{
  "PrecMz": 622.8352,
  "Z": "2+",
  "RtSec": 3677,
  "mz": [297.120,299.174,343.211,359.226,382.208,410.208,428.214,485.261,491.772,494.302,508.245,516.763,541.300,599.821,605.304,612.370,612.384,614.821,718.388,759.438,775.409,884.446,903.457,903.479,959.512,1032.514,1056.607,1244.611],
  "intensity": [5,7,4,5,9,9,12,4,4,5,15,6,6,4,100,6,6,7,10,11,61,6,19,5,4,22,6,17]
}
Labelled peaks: 508.245 -> y4, 605.304 -> y5, 718.388 -> y6, 775.409 -> y7, 903.479 -> y8, 1032.514 -> y9, 516.763 -> y9++, 299.174 -> internal QGI, 428.214 -> internal EQGI
Peptide call: LVEQGIPDAFR
Confidence: very high
Molecular formula: C56H89N15O17
Theoretical neutral mass: 1243.6561 Da
Precursor error: -0.2 ppm
Cleavages seen: 6 of 10
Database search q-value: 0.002
Observed mass: 1243.656 Da

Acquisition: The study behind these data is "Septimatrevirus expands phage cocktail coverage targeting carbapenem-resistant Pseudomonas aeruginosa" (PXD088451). The digesting enzyme was trypsin. The experiment used timsTOF HT as its mass spectrometer.